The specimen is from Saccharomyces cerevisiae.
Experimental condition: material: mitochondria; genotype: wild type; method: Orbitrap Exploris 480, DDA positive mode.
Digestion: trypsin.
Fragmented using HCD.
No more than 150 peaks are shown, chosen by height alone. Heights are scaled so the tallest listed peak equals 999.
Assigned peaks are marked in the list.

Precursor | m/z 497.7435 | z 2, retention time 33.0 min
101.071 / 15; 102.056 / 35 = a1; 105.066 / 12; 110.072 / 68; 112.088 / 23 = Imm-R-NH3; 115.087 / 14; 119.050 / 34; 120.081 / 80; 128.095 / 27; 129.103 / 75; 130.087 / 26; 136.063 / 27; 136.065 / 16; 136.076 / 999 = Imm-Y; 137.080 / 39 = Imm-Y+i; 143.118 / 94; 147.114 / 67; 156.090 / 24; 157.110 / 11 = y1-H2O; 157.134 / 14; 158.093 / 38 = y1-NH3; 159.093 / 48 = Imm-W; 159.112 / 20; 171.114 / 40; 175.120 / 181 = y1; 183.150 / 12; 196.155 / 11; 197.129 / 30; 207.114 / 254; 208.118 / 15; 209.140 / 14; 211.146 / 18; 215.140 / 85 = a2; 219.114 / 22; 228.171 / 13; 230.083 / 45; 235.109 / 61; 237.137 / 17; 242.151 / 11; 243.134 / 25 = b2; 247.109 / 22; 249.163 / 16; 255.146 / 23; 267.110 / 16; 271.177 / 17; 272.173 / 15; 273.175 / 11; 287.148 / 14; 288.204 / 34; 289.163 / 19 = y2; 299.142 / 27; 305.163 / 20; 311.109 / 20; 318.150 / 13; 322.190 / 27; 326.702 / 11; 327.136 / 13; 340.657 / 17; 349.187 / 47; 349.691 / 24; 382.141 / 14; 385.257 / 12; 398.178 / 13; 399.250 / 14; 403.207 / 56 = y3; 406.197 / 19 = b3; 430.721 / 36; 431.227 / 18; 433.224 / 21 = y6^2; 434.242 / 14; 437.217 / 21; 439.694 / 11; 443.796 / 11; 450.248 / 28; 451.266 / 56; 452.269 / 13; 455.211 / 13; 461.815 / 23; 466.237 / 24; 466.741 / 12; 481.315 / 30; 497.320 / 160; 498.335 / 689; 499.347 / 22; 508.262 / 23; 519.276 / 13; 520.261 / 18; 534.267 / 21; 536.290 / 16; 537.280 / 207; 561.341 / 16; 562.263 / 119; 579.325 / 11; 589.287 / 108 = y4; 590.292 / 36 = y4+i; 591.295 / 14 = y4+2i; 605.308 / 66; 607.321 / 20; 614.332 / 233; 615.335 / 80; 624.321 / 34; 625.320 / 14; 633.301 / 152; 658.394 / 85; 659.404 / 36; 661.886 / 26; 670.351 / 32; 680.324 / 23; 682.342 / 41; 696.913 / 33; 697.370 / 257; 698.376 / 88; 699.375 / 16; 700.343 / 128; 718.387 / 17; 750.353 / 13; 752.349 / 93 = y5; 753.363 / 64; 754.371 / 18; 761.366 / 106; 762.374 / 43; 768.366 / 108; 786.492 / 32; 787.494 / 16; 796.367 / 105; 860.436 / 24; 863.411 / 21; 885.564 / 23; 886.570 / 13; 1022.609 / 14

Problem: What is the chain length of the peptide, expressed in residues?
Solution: It contains 7 residues.

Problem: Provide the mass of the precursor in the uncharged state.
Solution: Taking the proton mass 1.00728 off the m/z and then multiplying by 2 gives 993.472 Da.

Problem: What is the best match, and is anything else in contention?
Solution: ELYWNNR, 99%

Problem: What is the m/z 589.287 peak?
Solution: That's y4 at m/z 589.287, in other words the last 4 residues (WNNR), charge 1+.